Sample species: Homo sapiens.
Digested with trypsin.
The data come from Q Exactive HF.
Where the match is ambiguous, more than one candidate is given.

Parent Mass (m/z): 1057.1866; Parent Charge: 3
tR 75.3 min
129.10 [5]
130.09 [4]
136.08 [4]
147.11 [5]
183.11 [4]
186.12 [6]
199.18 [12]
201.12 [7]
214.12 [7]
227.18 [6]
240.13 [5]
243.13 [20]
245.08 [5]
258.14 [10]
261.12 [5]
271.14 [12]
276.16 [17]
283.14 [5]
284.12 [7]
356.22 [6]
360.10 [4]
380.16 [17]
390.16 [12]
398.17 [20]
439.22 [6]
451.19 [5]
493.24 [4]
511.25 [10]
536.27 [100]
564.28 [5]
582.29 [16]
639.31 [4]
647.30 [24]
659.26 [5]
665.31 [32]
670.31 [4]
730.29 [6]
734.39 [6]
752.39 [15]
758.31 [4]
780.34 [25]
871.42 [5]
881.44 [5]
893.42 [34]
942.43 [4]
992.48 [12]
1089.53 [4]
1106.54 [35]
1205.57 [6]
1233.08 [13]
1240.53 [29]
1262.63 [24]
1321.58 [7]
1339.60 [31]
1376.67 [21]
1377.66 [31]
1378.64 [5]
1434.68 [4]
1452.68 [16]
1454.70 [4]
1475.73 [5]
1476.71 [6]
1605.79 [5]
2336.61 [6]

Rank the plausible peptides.
GGPADLAGLEDEDVIIEVNGVNVLDEPYEK (high)

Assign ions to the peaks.
129.10: y1-H2O, 130.09: y1-NH3, 136.08: imm. Y, 147.11: y1, 186.12: internal VN-CO, 199.18: internal II-CO, 214.12: internal VN, 227.18: internal II, 243.13: internal LE, 245.08: internal ED, 258.14: y2-H2O, 261.12: internal PY, 271.14: internal VNG, 276.16: y2, 283.14: b4, 284.12: internal PAD, 356.22: internal IIE, 360.10: internal DED, 380.16: b5-H2O, 390.16: internal EPY, 398.17: b5, 439.22: y3, 493.24: b6-H2O, 511.25: b6, 536.27: y4, 564.28: b7-H2O, 582.29: b7, 639.31: b8, 647.30: y5-H2O, 665.31: y5, 734.39: b9-H2O, 752.39: b9, 780.34: y6, 881.44: b10, 893.42: y7, 992.48: y8, 1106.54: y9, 1240.53: b13, 1262.63: y11, 1321.58: b14-H2O, 1339.60: b14, 1376.67: y12, 1434.68: b15-H2O, 1452.68: b15, 1475.73: y13

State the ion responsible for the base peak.
m/z 536.27 is identified as y4, representing the last 4 residues (PYEK), charge 1+.

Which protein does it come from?
Na(+)/H(+) exchange regulatory cofactor NHE-RF3 (PDZK1, Q5T2W1), residues 409 to 438 (shared; other genes: 1).

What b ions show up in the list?
b4, b5, b6, b7, b8, b9, b10, b13, b14 and b15.